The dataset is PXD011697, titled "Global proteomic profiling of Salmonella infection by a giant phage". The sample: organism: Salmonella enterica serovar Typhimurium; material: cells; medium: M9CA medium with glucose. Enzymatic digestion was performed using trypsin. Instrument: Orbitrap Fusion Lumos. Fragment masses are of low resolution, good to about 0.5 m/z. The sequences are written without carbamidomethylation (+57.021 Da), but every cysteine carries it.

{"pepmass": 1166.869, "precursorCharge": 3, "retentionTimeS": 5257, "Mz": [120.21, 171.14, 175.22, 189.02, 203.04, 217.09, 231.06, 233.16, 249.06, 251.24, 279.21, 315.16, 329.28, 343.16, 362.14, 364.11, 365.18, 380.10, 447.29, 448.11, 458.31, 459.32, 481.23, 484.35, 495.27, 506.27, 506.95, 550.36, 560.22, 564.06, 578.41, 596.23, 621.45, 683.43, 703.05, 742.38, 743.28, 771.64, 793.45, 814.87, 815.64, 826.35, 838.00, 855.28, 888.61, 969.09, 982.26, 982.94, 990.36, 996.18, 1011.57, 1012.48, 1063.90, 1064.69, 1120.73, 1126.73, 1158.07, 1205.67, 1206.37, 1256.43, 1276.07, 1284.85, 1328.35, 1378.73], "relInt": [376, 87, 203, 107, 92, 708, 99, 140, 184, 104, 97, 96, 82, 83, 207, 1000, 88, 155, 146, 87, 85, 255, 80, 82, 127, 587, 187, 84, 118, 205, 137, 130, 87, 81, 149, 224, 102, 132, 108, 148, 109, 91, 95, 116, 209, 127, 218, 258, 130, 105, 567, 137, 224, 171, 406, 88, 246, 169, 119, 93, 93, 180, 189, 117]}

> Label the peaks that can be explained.
175.22	y1
459.32	y4
742.38	y7
1011.57	y9
506.27	y9++
1126.73	y10
703.05	y12++
814.87	y14++
888.61	y15++
982.94	y17++
1063.90	y18++
1120.73	y19++
1205.67	y21++
1256.43	y22++
838.00	y22+++
1284.85	y23++
1328.35	y24++
1378.73	y25++
217.09	b2
364.11	b3
495.27	b4
596.23	b5
343.16	y3-NH3
826.35	b7-H2O
189.02	a2
120.21	imm(F)
365.18	b3 isotope
1012.48	y9 isotope

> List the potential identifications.
SEFMTM(ox)TSGTGLLYSTFSHYDDIRPGEVGQR, high, 98%

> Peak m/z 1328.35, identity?
m/z 1328.35 is identified as y24++, representing the last 24 residues (SGTGLLYSTFSHYDDIRPGEVGQR), charge 2+.

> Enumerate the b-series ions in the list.
b2, b3, b4 and b5.

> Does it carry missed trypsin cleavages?
Missed sites: 0.